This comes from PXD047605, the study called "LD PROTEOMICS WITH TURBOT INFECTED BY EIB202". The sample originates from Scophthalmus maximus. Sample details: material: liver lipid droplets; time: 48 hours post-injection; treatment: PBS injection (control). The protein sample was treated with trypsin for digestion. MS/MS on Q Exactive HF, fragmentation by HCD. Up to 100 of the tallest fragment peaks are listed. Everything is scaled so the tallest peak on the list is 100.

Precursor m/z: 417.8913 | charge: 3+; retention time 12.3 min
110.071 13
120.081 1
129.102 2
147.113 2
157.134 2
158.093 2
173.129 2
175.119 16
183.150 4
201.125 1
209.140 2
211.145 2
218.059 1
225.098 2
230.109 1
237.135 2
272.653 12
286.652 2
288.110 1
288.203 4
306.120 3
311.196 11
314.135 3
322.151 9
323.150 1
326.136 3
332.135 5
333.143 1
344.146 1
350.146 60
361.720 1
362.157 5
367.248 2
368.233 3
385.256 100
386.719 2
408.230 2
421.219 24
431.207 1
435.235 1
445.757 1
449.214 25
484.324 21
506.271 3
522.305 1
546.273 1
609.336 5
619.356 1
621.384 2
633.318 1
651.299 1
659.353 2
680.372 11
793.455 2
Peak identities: 175.119 (y1 +R), 522.305 (y4 +VTF), 609.336 (y5 +S), 680.372 (y6 +A), 793.455 (y7 +L), 445.757 (y8^2+ +P), 225.098 (b2 +HS), 362.157 (b3 +H), 230.109 (b4^2+ +P), 286.652 (b5^2+ +L), 158.093 (y1-NH3), 344.146 (b3-H2O), 110.071 (imm H), 120.081 (imm F)
Candidate peptides:
1. HSHPLASVTFR	secure
Modified residues: none
Error: +0.1 ppm
Explained intensity: 16%
Bonds covered: 7 of 10
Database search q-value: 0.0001
Order not fixed by the main ion series: H1-S2, V8-F10